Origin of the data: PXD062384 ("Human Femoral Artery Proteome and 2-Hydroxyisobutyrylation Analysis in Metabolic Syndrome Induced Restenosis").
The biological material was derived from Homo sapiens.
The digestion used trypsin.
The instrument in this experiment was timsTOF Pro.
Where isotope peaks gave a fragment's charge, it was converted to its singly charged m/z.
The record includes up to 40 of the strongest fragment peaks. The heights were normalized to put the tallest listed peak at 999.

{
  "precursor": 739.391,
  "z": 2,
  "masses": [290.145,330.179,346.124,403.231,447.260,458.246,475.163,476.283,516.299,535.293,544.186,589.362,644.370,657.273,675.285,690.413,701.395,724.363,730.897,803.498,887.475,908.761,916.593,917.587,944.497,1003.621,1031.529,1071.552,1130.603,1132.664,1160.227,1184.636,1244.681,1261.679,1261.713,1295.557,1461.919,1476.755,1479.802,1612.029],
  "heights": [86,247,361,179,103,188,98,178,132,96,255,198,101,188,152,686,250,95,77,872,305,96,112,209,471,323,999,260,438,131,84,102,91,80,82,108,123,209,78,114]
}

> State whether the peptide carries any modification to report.
No, none to report.

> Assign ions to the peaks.
290.15 y2 | 403.23 y3 | 644.37 y5 | 701.40 y6 | 887.48 y7 | 944.50 y8 | 1031.53 y9 | 1130.60 y10 | 447.26 b4 | 330.18 b3-H2O

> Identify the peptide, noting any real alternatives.
FSLVSGWGQLLDR - high, 99%

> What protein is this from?
Coagulation factor VII (F7, P08709), residues 338 to 350.

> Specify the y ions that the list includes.
y2, y3, y5, y6, y7, y8, y9 and y10.